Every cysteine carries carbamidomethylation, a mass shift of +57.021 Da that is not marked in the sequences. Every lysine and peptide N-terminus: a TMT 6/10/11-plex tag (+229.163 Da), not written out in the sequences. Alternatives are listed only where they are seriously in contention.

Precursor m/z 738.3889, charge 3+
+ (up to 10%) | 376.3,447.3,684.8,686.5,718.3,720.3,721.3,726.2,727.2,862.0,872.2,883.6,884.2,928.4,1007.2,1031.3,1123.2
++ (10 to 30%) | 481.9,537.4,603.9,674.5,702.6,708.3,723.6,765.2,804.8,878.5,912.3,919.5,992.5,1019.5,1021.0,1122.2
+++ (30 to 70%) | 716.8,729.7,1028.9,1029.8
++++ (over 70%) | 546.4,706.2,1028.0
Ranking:
1. CTNCLEDESAKAK (99%)
Formula: C83[13C]12H160N21[15N]3O31S2
Share of listed intensity explained: 27%
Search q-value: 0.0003
Stretches of unproven order: N3-C4, S9-K11
Fragment matches: 546.4 -> y6 2+ | 481.9 -> y5 2+ | 537.4 -> y6-H2O 2+ or y10 3+ | 804.8 -> y10 2+ or y3 | 603.9 -> y7 2+ | 765.2 -> b4 | 912.3 -> y12 2+ | 919.5 -> b12 2+ | 878.5 -> b5 | 447.3 -> y2 | 884.2 -> b11 2+ | 376.3 -> y1 | 862.0 -> y11 2+

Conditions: Source species: Homo sapiens. The sample: run type: fraction series; material: hiPSC-derived pancreatic endocrine cells and adult pancreatic islets (mixed in TMT pool); extract: basic pH reversed-phase peptide fraction. Cleaved with trypsin. Measured on Orbitrap Fusion (CID). MS2 resolution: low (0.5 m/z tolerance).